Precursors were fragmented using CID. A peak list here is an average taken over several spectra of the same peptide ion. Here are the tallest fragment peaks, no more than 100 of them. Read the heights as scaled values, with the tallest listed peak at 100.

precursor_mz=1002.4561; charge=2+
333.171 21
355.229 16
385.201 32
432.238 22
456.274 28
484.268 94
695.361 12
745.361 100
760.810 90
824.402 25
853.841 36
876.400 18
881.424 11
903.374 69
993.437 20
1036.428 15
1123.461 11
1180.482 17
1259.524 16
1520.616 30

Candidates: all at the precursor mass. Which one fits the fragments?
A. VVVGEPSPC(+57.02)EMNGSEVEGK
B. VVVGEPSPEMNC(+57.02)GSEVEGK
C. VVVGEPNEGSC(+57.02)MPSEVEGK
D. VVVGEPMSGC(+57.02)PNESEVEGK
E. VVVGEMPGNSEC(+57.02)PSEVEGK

Final answer: C, VVVGEPNEGSC(+57.02)MPSEVEGK.

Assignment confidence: 99%
Fragment annotation:
m/z 745.361: y7
m/z 484.268: b5
m/z 760.810: y14^2
m/z 903.374: y17^2
m/z 853.841: y16^2
m/z 385.201: int VVGE
m/z 1520.616: y14
m/z 456.274: a5
m/z 824.402: b8
m/z 432.238: y4
m/z 333.171: y3
m/z 993.437: prec-H2O^2
m/z 876.400: y8
m/z 1180.482: y11
m/z 1259.524: b12
m/z 355.229: b4
m/z 1036.428: y9
m/z 695.361: b7
m/z 881.424: b9
m/z 1123.461: y10